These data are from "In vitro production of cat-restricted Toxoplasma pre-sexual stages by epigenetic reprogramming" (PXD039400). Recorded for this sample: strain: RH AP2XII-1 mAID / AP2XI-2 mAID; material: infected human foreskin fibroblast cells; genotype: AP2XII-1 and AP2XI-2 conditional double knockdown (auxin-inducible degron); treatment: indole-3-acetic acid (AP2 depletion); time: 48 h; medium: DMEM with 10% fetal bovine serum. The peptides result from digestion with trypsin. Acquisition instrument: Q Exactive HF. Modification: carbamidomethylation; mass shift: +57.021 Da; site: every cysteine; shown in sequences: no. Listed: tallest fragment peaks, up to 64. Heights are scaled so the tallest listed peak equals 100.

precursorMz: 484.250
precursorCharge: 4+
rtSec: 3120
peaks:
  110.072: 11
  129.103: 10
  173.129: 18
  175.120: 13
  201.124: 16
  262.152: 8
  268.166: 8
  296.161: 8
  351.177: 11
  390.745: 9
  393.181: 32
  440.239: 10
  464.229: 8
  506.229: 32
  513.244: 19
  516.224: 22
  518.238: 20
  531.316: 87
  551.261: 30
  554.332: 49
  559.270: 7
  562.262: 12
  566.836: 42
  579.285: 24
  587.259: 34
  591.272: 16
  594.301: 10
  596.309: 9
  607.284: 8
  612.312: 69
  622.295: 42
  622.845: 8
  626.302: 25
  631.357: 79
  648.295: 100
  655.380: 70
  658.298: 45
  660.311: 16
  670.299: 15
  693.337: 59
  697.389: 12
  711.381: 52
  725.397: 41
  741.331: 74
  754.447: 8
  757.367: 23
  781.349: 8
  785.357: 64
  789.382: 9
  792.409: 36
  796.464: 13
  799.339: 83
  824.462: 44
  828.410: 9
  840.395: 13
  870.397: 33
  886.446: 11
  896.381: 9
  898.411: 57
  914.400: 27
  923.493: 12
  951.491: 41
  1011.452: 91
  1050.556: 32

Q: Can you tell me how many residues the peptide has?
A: 18 residues.

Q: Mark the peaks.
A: 175.120 = y1+ +R, 262.152 = y2+ +S, 591.272 = y5+ +AEE, 648.295 = y6+ +G, 785.357 = y7+ +H, 393.181 = y7++, 914.400 = y8+ +E, 1011.452 = y9+ +P, 506.229 = y9++, 612.312 = y11++ +VL, 579.285 = y16+++, 711.381 = b7+, 896.381 = y8-H2O+, 828.410 = b16-NH3++, 110.072 = immonium H

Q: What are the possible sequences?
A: VVGRPSDVLPEHGAEESR, near certain

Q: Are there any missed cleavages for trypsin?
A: The peptide contains none.

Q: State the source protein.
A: Transporter, major facilitator family domain containing protein (BN1205_056960, V4ZD88, Toxoplasma gondii), residues 197 to 214.

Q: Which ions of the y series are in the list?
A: y1, y2, y5, y6, y7, y8, y9, y11 and y16.